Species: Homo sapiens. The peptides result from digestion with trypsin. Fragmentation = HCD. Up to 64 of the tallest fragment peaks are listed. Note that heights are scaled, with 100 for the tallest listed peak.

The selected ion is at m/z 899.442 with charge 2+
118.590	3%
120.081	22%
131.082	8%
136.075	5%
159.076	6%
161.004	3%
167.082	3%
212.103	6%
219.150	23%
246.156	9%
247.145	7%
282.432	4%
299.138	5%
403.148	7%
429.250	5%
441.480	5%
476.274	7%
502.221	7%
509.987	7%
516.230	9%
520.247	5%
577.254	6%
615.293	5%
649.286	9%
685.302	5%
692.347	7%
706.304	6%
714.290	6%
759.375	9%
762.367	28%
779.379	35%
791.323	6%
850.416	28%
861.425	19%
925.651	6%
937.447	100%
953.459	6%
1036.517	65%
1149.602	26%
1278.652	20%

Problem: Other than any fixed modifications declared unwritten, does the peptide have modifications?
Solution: Yes, it bears deamidation on Q15.

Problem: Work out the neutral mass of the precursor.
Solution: Subtract 1.00728 from the m/z and multiply the result by 2: 1796.869 Da.

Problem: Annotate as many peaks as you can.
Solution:
y4 476.274
y6 692.347
y7 779.379
y8 850.416
y9 937.447
y10 1036.517
y11 1149.602
y12 1278.652
b2 247.145
b5 520.247
b6 649.286
b7 762.367
a2 219.150
SA-CO internal 131.082
SA internal 159.076
SGEE internal 403.148
immonium F 120.081

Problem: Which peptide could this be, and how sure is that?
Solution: FVSGEEIVSASTDSQ(deam)LK - 0.99

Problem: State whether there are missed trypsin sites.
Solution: There are none.

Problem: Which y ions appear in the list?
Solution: y4, y6, y7, y8, y9, y10, y11 and y12.

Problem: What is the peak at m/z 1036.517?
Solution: Identity of m/z 1036.517: y10 - the last 10 residues (VSASTDSQLK), charge 1+.

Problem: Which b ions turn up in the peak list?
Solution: b2, b5, b6 and b7.